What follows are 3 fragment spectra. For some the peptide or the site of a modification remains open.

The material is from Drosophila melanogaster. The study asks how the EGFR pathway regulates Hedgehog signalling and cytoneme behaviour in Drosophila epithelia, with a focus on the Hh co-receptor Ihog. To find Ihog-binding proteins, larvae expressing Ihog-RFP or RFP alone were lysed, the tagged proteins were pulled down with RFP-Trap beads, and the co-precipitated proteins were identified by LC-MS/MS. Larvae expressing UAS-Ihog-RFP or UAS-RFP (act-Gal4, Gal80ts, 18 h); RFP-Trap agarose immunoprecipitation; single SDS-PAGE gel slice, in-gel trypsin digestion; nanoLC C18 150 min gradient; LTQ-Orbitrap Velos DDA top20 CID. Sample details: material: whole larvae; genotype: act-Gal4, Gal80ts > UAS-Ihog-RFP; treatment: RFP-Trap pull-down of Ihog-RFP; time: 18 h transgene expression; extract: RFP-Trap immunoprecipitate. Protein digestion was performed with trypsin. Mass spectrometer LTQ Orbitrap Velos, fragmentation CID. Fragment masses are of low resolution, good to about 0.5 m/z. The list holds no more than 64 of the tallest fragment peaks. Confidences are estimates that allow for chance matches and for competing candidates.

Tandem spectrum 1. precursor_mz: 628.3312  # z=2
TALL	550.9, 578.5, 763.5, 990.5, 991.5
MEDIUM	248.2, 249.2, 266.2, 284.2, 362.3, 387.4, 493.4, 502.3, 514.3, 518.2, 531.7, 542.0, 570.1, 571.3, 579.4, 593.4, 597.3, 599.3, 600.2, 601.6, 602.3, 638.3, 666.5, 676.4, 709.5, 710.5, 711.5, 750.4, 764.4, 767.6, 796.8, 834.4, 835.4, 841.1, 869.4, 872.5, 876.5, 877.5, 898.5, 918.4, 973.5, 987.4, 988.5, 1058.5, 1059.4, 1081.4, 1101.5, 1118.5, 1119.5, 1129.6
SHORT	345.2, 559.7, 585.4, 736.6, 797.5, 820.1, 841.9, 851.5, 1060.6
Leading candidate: HQNLFNDLVR
Confidence: confident
PTMs: none; Organism: Drosophila melanogaster; Order not fixed by the main ion series: F5-N6, L8-V9
Marked peaks: 990.5 -> y8; 763.5 -> y6; 991.5 -> y8 isotope; 550.9 -> y9-H2O^2; 1118.5 -> y9; 876.5 -> y7; 387.4 -> y3; 869.4 -> b7; 1119.5 -> y9 isotope; 266.2 -> b2; 877.5 -> y7 isotope; 764.4 -> y6 isotope; 249.2 -> b2-NH3; 599.3 -> y5-NH3; 973.5 -> y8-NH3; 362.3 -> b3-H2O; 1101.5 -> y9-NH3; 502.3 -> y4; 1081.4 -> b9; 493.4 -> b4; 248.2 -> b2-H2O; 851.5 -> b7-H2O

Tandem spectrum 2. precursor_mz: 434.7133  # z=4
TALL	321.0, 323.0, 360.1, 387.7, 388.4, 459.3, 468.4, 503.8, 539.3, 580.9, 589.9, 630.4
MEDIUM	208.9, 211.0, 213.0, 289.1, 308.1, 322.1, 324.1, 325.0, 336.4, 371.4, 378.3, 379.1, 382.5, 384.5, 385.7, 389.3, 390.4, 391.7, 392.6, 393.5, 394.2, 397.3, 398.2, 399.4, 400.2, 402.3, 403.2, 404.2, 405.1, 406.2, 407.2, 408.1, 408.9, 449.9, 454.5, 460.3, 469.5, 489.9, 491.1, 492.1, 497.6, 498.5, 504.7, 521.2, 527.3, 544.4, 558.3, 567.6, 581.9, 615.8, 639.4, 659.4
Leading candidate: SHGSHEYHAATVANVR
Confidence: confident
PTMs: none; Organism: Drosophila melanogaster; Order not fixed by the main ion series: S1-H8, N14-R16
Marked peaks: 580.9 -> b11-H2O^2; 459.3 -> y4; 589.9 -> b11^2; 388.4 -> y3; 503.8 -> b9^2; 539.3 -> b10^2; 360.1 -> b10^3; 468.4 -> b8^2; 558.3 -> y5; 460.3 -> y4 isotope; 659.4 -> y6; 639.4 -> b12^2; 389.3 -> y3 isotope

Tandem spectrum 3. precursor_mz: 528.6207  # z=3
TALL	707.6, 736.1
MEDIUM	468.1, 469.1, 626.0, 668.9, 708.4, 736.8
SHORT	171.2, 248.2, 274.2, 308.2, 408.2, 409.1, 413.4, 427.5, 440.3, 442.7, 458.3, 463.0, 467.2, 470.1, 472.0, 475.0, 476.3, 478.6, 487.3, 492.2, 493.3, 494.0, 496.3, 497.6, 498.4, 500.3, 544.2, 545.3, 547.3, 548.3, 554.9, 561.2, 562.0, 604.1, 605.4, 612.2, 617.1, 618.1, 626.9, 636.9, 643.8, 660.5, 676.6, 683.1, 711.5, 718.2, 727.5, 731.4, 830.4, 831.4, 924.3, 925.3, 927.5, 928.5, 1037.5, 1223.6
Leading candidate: LGYEH(+57.02)PVAIALDTK
Confidence: likely
Not ruled out: LGYE(+57.02)HPVAIALDTK (unlikely)
The site of the modification is ambiguous.
Organism: Drosophila melanogaster
Marked peaks for the leading candidate: 736.1 -> y13^2; 707.6 -> y12^2; 626.0 -> y11^2; 668.9 -> b12^2; 617.1 -> y11-H2O^2; 927.5 -> y9; 248.2 -> y2; 547.3 -> y5; 731.4 -> y7; 554.9 -> b10^2; 660.5 -> y6; 561.2 -> y10^2; 476.3 -> y4; 472.0 -> y12^3; 548.3 -> y5 isotope